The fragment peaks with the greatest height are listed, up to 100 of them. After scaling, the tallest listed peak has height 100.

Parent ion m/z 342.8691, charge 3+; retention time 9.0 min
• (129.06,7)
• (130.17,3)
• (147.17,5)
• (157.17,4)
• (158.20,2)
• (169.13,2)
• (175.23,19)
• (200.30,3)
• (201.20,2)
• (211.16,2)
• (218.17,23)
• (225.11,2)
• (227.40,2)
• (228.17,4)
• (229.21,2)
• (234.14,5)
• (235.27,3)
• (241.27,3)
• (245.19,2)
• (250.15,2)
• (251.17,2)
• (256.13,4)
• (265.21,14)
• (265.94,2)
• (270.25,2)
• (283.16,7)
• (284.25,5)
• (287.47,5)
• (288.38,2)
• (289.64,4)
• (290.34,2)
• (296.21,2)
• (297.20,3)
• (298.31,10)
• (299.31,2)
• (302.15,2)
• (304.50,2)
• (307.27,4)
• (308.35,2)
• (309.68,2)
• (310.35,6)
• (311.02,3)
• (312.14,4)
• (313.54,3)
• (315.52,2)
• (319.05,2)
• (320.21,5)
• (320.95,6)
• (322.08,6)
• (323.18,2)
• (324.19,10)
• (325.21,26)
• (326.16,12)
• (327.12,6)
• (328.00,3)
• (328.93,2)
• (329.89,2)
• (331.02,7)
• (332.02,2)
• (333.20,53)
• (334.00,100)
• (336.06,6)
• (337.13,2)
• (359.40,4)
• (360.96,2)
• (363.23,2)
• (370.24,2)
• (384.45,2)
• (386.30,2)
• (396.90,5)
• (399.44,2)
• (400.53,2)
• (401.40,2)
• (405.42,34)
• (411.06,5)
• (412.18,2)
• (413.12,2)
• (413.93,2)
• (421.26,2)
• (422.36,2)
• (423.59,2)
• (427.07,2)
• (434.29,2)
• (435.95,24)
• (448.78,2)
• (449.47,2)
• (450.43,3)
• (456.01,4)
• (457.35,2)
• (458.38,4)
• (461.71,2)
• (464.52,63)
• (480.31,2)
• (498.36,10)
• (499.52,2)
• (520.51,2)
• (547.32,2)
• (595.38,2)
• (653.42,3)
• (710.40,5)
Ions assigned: y9(2+) 464.52, y3 333.20, b8(2+) 405.42, y8(2+) 435.95, y2 218.17, y5(2+) 265.21, b5 498.36, b6(2+) 298.31, y1 147.17, b2 157.17, b6 595.38, b5 isotope 499.52
Possible sequences:
* VGVKNPVDAK, probability 99%
PTMs: none; Precursor error: -1.4 ppm; Observed mass: 1025.585 Da

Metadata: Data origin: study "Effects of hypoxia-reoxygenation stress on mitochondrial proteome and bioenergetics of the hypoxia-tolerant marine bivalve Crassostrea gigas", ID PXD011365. This one is from Magallana gigas. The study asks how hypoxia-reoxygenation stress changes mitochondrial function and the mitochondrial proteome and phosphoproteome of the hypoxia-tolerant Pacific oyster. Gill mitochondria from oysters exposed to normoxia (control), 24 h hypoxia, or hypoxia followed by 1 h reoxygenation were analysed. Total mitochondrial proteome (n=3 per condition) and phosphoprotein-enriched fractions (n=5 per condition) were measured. Experimental condition: material: gill mitochondria. Cleaved with trypsin. These are CID spectra. Fragments were measured at unit resolution, so match them within 0.5 m/z.